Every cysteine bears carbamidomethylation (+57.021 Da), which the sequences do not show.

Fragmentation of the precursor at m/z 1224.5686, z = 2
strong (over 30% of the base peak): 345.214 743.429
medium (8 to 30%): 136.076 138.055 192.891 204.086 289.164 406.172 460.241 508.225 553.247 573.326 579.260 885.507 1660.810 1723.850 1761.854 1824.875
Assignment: FGYNAATGNYEDLM(ox)AAGIIDPTK 90%
Mods: oxidation on M14
Molecular formula: C108H162N26O37S
Calculated monoisotopic mass: 2447.1315 Da
Precursor error: -3.6 ppm
Intensity explained: 65%
Protein match: RuBisCO large subunit-binding protein subunit beta, chloroplastic (LOC101253117, A0A3Q7ECG0)
Protein positions: 532-554
Organism: Solanum lycopersicum
Residues the ladder does not order: F1-A5, T7-M14, G17-I18, P21-K23
Ion assignments: 136.076 = immonium Y | 345.214 = y3 | 406.172 = int GYNA | 460.241 = y4 | 553.247 = b5 | 573.326 = y5 | 743.429 = y7 | 885.507 = y9 | 1824.875 = y17

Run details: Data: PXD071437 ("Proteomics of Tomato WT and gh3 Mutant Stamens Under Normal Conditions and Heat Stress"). Biological source: Solanum lycopersicum. Experimental condition: strain: Micro-Tom; material: stamens from 10 mm floral buds. Enzymatic digestion was performed using trypsin. Measured on Q Exactive.